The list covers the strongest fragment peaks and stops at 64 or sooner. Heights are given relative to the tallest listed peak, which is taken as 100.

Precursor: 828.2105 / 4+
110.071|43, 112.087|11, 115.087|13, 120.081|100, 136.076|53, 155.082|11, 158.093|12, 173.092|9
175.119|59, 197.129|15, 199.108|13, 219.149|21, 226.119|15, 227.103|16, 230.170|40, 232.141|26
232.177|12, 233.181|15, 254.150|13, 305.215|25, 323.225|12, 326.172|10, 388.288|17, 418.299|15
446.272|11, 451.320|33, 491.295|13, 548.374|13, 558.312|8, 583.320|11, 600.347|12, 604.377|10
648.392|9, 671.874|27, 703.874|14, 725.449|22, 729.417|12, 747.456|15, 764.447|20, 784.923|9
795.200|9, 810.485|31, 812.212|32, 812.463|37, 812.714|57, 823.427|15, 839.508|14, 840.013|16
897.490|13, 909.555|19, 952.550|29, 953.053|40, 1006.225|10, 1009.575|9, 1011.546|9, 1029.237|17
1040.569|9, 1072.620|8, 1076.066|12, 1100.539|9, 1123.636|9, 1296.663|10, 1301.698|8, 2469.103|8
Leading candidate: (+304.21)-AIRESGM(+15.99)NLNPEVEGTLIRVPIPQVTR - 90%
Monoisotopic mass: 3308.8199 Da; Share of listed intensity explained: 39%; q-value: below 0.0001; Protein match: Ribosome-recycling factor, mitochondrial (MRRF, Q96E11); Protein positions: 161-187; Taxon: Homo sapiens; Measured neutral mass: 3308.813 Da
Interpreted peaks: y1 (175.119) | parent-CH4SO 4+ M+2 (812.714) | y17 2+ M+1 (953.053) | parent-CH4SO 4+ M+1 (812.463) | parent-CH4SO 4+ (812.212) | y7 (810.485) | y17 2+ (952.550) | whole tag (305.215) | y13 2+ (725.449) | y8 (909.555) | y15 2+ M+1 (840.013) | b10 2+ (703.874) | y15 2+ (839.508) | y5 (600.347) | b3 2+ (323.225) | y1-NH3 (158.093) | y8-H2O 2+ (446.272) | y5-NH3 (583.320) | immonium R-NH3 (112.087) | int PEV (326.172) | y18 2+ (1009.575)

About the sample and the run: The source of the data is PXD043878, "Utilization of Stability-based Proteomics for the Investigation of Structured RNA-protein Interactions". The sample was taken from Homo sapiens. Digestion of the proteins employed trypsin. How were the spectra acquired? On Orbitrap Exploris 480, using HCD.